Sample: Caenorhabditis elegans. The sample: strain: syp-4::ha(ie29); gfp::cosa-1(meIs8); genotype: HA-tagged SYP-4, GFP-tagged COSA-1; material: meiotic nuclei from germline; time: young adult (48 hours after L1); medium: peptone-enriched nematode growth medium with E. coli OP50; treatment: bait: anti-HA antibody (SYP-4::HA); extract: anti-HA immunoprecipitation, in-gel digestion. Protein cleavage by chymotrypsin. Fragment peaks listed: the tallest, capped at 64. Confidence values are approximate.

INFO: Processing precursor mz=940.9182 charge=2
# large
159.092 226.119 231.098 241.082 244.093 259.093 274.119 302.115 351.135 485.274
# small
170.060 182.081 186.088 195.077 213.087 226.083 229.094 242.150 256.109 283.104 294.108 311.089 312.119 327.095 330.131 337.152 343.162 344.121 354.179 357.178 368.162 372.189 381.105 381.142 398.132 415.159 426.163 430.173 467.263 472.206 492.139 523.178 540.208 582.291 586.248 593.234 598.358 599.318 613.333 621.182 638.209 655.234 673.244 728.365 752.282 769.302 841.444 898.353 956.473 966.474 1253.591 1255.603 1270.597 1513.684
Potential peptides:
1. EEANNDLENKIQDWY (prob. 99%)
Formula: C81H117N21O31; Calculated monoisotopic mass: 1879.8224 Da; Share of listed intensity explained: 46%; Bond coverage: 7 of 14; From protein: Keratin, type I cytoskeletal 9 (KRT9, P35527); Position in protein: 175-189; Measured neutral mass: 1879.822 Da; Residues the ladder does not order: N4-D6, L7-E8, N9-I11, Q12-D13
Interpreted peaks: immonium W 159.092 | y1 182.081 | a2 231.098 | b2-H2O 241.082 | b2 259.093 | b3-H2O 312.119 | b3 330.131 | int NDL 343.162 | int NND 344.121 | int ENK-H2O 354.179 | int LEN 357.178 | y2 368.162 | int ENK 372.189 | int ANND 415.159 | b4-H2O 426.163 | int QDW 430.173 | int NDLE 472.206 | int LENK 485.274 | b5-H2O 540.208 | y4-H2O 593.234 | b6-H2O 655.234 | b6 673.244 | b7-NH3 769.302 | b8-NH3 898.353 | y7 966.474 | b11 1270.597 | b13 1513.684